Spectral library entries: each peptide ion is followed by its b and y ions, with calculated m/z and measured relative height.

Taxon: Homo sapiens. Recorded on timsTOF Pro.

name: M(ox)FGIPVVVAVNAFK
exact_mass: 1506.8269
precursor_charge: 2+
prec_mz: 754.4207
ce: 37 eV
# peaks
1) 295.111, 685 b2
2) 352.133, 894 b3
3) 465.217, 669 b4
4) 649.367, 886 y6
5) 748.435, 999 y7
6) 847.504, 427 y8
7) 1043.625, 596 y10
8) 1156.709, 483 y11
9) 1213.730, 379 y12
END

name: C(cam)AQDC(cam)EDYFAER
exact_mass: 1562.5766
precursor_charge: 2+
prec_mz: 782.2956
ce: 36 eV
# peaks
1) 360.134, 559 b3
2) 375.199, 598 y3
3) 475.161, 464 b4
4) 522.267, 503 y4
5) 685.330, 692 y5
6) 800.357, 999 y6
7) 929.400, 464 y7
8) 1042.324, 354 b8
9) 1089.431, 173 y8
10) 1204.458, 999 y9
11) 1332.516, 417 y10
12) 1403.553, 330 y11
END

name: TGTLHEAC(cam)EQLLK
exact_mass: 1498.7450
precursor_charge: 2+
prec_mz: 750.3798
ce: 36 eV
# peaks
1) 260.124, 747 b3
2) 501.340, 426 y4
3) 510.267, 740 b5
4) 639.310, 440 b6
5) 861.450, 307 y7
6) 990.492, 999 y8
7) 999.420, 587 b9
8) 1127.479, 552 b10
9) 1353.647, 77 b12
END

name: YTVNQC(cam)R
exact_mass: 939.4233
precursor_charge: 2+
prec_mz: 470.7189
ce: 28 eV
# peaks
1) 265.118, 590 b2
2) 335.150, 606 y2
3) 463.208, 999 y3
4) 577.251, 478 y4
5) 676.320, 361 y5
6) 777.367, 404 y6
END